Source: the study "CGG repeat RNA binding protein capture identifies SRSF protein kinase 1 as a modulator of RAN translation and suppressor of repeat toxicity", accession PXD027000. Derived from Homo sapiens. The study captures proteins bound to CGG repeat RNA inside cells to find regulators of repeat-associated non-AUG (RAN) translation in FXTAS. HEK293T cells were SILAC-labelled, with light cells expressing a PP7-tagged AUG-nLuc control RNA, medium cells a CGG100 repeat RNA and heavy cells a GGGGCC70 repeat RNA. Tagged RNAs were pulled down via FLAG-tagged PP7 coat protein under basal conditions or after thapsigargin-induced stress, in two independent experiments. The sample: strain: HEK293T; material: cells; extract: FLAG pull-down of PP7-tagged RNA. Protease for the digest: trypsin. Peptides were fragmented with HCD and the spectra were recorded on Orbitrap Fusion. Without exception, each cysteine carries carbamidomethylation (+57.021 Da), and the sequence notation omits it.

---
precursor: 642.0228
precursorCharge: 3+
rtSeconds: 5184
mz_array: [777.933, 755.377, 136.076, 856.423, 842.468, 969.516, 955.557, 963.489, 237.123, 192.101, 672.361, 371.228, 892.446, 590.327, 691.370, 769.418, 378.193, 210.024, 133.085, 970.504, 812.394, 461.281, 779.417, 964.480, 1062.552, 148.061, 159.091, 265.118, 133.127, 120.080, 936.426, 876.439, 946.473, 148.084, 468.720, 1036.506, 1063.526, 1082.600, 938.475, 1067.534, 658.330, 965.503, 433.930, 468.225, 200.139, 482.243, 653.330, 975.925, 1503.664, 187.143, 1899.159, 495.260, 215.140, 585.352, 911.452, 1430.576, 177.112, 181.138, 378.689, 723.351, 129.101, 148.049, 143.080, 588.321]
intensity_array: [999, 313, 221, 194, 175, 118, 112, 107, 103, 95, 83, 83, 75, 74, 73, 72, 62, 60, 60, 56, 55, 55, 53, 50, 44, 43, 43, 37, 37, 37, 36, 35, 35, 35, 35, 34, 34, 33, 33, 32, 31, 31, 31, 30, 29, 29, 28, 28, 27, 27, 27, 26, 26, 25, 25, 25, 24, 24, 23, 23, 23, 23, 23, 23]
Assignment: AGAK[Label:2H(4)]PDQIGIITPYEGQR[Label:13C(6)]
Confidence in the match: 99%
Modified residues: a SILAC label on K4 and a heavy SILAC label on R18; Formula: C78[13C]6H132[2H]4N24O27; Monoisotopic mass: 1923.0459 Da; Explained intensity: 32%; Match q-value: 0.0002; Protein match: Regulator of nonsense transcripts 1 (UPF1, Q92900); Location: 794-811; Precursor neutral mass: 1923.047 Da; Stretches of unproven order: A1-P5, D6-Q7, I8-G9, E15-Q17
Peak labels:
136.076	immonium Y
181.138	y1
215.140	b5++
378.193	y6++
495.260	y4
585.352	b12++
658.330	y5
672.361	b7
755.377	y6
842.468	b9
856.423	y7
955.557	b10
969.516	y8
1082.600	y9